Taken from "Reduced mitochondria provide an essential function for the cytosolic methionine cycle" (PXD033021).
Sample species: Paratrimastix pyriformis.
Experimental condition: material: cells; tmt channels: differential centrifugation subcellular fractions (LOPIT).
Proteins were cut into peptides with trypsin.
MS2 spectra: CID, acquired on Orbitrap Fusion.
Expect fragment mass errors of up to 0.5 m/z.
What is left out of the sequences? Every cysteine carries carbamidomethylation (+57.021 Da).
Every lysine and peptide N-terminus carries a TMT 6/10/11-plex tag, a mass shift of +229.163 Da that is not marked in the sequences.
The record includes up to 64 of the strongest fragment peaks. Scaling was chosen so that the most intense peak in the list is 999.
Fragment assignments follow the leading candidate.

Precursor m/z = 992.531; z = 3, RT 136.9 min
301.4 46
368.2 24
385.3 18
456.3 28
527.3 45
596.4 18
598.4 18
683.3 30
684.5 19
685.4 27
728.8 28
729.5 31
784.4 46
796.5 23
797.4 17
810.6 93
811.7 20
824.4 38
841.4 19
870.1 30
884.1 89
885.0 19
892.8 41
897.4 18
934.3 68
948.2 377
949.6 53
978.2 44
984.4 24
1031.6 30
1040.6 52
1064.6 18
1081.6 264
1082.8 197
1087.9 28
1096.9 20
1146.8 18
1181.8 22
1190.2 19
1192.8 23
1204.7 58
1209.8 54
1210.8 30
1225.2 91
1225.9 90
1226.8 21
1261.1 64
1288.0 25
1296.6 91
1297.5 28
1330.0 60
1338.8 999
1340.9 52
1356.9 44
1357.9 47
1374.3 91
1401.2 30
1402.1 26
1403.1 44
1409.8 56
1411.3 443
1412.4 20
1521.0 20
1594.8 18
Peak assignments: 301.4 b(1), 368.2 y(3)-NH3, 385.3 y(3), 456.3 y(4), 527.3 b(3), 598.4 b(4), 683.3 y(6), 685.4 b(5), 728.8 b(12)^2, 784.4 y(7), 810.6 b(13)^2, 884.1 b(14)^2, 948.2 b(15)^2, 984.4 y(9), 1081.6 y(10), 1082.8 y(10) iso1, 1181.8 b(9), 1209.8 y(11), 1210.8 y(11) iso1, 1225.2 y(22)^2, 1296.6 b(22)^2, 1356.9 y(12), 1401.2 b(24)^2
Best hit: APEASRPWGFGAYFQPSITNIAPIR, 0.99
Formula: C136[13C]4H208N35[15N]O36; Observed mass: 2974.571 Da; Residues whose order the peaks leave open: P2-E3, R6-G9, F10-A12, S17-I18, N20-I21, P23-I24